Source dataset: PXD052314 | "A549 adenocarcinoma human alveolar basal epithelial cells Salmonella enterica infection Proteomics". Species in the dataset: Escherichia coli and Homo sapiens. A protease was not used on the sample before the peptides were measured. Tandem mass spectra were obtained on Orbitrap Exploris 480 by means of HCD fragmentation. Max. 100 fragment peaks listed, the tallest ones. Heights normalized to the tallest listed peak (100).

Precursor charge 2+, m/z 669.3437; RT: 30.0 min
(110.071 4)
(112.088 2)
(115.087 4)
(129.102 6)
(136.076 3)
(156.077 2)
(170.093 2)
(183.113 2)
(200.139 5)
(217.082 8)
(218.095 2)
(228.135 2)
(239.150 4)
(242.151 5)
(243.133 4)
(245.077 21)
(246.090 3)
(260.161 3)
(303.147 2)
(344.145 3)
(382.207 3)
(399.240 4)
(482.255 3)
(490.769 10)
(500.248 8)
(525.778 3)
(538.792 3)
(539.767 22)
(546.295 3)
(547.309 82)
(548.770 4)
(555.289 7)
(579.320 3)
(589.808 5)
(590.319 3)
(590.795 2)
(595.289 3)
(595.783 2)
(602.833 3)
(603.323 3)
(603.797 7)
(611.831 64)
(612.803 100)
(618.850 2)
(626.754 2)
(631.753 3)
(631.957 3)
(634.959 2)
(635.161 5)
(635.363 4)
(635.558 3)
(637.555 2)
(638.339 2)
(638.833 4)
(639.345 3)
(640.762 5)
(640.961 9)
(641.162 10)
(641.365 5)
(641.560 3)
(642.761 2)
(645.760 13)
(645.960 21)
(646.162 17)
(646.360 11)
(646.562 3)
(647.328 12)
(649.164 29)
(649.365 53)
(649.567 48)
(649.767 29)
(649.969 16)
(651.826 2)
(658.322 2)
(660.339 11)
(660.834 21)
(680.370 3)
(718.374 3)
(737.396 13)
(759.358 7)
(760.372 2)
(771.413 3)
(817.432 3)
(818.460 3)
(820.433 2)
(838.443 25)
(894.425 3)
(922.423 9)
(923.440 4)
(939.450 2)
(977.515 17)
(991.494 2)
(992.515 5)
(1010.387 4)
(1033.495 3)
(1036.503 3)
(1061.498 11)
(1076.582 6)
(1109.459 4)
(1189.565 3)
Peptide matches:
1. DEVRTGTYRQL (99%)
Elemental formula: C56H92N18O20 | Error: -0.5 ppm | Bonds covered: 10 of 10 | Residues the ladder does not order: none
Labelled peaks: 547.309 -> y9++; 611.831 -> y10++; 838.443 -> y7; 539.767 -> b9++; 660.834 -> precursor-NH3++; 245.077 -> b2; 977.515 -> y8-NH3; 737.396 -> y6; 1061.498 -> b9-NH3; 660.339 -> precursor-H2O++; 922.423 -> b8; 217.082 -> a2; 500.248 -> b4; 759.358 -> b7; 603.797 -> b10++; 1076.582 -> y9-NH3; 242.151 -> y2-H2O; 243.133 -> y2-NH3; 399.240 -> y3-NH3; 344.145 -> b3; 579.320 -> y4; 603.323 -> y10-NH3++; 602.833 -> y10-H2O++; 595.289 -> b10-NH3++; 1189.565 -> b10-NH3; 260.161 -> y2; 136.076 -> imm Y; 680.370 -> y5; 538.792 -> y9-NH3++; 112.088 -> imm R-NH3; 820.433 -> y7-H2O; 658.322 -> b6